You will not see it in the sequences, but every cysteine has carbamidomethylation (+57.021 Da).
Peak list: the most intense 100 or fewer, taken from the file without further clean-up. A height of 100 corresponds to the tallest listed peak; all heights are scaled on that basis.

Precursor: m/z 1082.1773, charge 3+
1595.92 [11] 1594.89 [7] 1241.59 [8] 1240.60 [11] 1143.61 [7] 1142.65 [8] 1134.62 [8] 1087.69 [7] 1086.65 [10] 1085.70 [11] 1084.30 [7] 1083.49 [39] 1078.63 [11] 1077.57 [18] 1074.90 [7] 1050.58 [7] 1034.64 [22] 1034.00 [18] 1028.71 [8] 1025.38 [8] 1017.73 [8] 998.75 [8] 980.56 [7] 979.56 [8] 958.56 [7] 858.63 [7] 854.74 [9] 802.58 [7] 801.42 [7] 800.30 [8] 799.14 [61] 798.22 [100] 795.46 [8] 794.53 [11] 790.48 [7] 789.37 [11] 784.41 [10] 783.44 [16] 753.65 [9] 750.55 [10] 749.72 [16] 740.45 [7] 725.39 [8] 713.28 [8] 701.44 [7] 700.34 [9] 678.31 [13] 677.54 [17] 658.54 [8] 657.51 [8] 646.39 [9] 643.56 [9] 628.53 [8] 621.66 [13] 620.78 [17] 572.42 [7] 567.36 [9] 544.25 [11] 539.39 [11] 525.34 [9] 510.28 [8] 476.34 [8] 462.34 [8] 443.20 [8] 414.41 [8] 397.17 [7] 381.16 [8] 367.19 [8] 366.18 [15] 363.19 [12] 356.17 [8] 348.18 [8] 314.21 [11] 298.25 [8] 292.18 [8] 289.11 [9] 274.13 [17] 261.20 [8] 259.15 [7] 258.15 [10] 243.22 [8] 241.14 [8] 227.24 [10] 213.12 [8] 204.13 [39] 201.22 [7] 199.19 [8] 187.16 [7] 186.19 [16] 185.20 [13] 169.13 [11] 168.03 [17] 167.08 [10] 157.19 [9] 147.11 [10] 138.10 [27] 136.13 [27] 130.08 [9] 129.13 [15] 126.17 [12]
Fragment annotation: y1 +K = 147.11, y3 +SE = 363.19, y4 +V = 462.34, y7 +GQF = 794.53, y9 +PH = 1028.71, y10 +G = 1085.70, y12²⁺ +AE = 643.56, y14²⁺ +PD = 749.72, y15 +P = 1594.89, y15²⁺ = 798.22, y16²⁺ +L = 854.74, b2 +SP = 185.20, b3 +E = 314.21, b4 +E = 443.20, b7 +GAE = 700.34, b10 +T(+79.97)PV = 1077.57, b11 +Y = 1240.60, y1-H2O = 129.13, y2-H2O = 258.15, b2-H2O = 167.08, b8-H3PO4 = 783.44, b10-H3PO4 = 979.56, b11-H3PO4 = 1142.65, a2 = 157.19, immonium Y = 136.13, b8-H3PO4 13C = 784.41, b10 13C = 1078.63, y10 13C = 1086.65, b11-H3PO4 13C = 1143.61, b11 13C = 1241.59
Top hit: SPEEGAET(+79.97)PVYLALLPPDAEGPHGQFVSEK
Probability correct: 90%
Not ruled out: SPEEGAETPVY(+79.97)LALLPPDAEGPHGQFVSEK (10%)
Molecular formula: C142H215N34O51P
Precursor error: +2.7 ppm
Explained intensity: 35%
From protein: Carbonyl reductase [NADPH] 1 (CBR1, P16152)
Protein's organism: Homo sapiens
Observed mass: 3243.510 Da

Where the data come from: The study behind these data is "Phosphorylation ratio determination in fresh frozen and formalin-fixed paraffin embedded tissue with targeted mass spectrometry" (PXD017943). The sample under study is from Homo sapiens. Recorded for this sample: material: fresh frozen brain tissue; clinical group: normal brain. The data come from Orbitrap Fusion Lumos. Low-resolution MS/MS; allow 0.5 m/z on fragment masses.